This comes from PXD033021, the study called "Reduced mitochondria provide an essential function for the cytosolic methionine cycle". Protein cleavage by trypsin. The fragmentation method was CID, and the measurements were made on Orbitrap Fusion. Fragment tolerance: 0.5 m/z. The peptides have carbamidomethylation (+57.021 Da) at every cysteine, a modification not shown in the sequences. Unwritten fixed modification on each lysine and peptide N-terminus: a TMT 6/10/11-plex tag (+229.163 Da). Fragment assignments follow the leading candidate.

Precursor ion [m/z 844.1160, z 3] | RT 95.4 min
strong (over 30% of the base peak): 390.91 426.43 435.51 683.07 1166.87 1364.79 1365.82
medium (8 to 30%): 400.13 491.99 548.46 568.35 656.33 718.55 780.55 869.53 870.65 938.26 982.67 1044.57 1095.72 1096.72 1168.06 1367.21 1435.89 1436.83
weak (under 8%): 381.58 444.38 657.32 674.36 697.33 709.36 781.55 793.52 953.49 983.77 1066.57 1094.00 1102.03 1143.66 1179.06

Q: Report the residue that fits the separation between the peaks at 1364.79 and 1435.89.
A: Measured gap 71.10 versus residue mass 71.04: a match to alanine (A).

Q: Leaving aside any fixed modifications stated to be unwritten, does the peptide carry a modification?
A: The answer is no.

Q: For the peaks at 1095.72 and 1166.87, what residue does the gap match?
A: Taking the difference yields 71.15, in agreement with alanine (A), residue mass 71.04.

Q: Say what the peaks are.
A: y4 = 444.38, y6 = 656.33, y7 = 793.52, y8 = 953.49, y12 = 1364.79, y12++ = 683.07, y13 = 1435.89, y13++ = 718.55, y21++ = 1102.03, b4 = 568.35, b5 = 697.33, b7++ = 435.51, b8 = 982.67, b8++ = 491.99, b9 = 1095.72, b9++ = 548.46, b10 = 1166.87, b16++ = 938.26, b19++ = 1094.00, b21++ = 1179.06, y4-H2O = 426.43, y13-H2O++ = 709.36, b2 or b6++ = 400.13, b6-H2O or b14-H2O++ = 780.55, b7 or b15++ = 869.53, y6 M+1 = 657.32, b8 M+1 = 983.77, b9 M+1 = 1096.72, b10 M+1 = 1168.06, y12 M+1 = 1365.82, y13 M+1 = 1436.83

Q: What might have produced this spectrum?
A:
#1 VAPAETALLAPGEQCHPDVVAR | 99%

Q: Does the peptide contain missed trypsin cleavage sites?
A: Zero.

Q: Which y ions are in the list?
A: y4, y6, y7, y8, y12, y13 and y21.

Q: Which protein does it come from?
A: Hypoxia up-regulated protein 1 (PAPYR_1674, A0ABQ8UYX5), residues 329 to 350.

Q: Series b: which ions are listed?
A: b4, b5, b7, b8, b9, b10, b16, b19 and b21.